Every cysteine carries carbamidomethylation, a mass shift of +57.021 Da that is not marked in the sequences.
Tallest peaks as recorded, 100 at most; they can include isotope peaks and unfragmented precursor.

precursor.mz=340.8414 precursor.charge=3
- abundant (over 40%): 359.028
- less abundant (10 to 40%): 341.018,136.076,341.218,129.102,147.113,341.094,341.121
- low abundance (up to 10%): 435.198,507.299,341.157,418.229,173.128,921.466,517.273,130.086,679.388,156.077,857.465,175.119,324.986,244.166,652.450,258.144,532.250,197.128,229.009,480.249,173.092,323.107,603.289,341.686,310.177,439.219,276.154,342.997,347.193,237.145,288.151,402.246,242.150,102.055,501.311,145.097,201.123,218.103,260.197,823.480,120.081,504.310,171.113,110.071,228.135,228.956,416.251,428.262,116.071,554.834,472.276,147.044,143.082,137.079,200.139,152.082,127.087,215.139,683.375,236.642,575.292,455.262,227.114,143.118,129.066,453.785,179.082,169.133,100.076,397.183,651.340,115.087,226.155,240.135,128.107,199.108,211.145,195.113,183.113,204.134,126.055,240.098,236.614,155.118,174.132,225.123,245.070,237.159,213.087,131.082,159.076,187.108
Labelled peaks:
ion	m/z
y(1)	147.113
y(2)	276.154
y(3)	347.193
y(4)	418.229
b(3)	435.198
b(3)++	218.103
b(4)	532.250
b(5)	603.289
y(1)-H2O	129.102
y(1)-NH3	130.086
y(2)-H2O	258.144
a(5)	575.292
internal PAA	240.135
Imm-E	102.055
Imm-Y	136.076
Imm-Y M+1	137.079
Likeliest peptide: YRDPAAAEK
Probability correct: 0.99
Modifications: none; Elemental formula: C44H69N13O15; Intensity explained: 21%; Backbone bonds with an ion: 6 of 8; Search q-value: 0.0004; Source protein: Pre-mRNA-splicing factor ATP-dependent RNA helicase DEAH1 isoform X1 (LOC107804351, A0AC58UDX8); Residues the ladder does not order: Y1-D3

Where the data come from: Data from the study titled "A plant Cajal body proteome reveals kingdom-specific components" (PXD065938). Species: Nicotiana benthamiana. Formaldehyde-fixed leaves; FANS then FAPS of CoilinA-GFP particles, ultracentrifugation; or TurboID biotin labelling with streptavidin enrichment. SDS-PAGE in-gel digestion, C18 StageTips; nanoLC-MS/MS on Exploris 480 (top20 HCD) or Q Exactive HF (top7). Protease: trypsin. Fragment m/z values are singly charged equivalents where a charge could be assigned, and as recorded otherwise.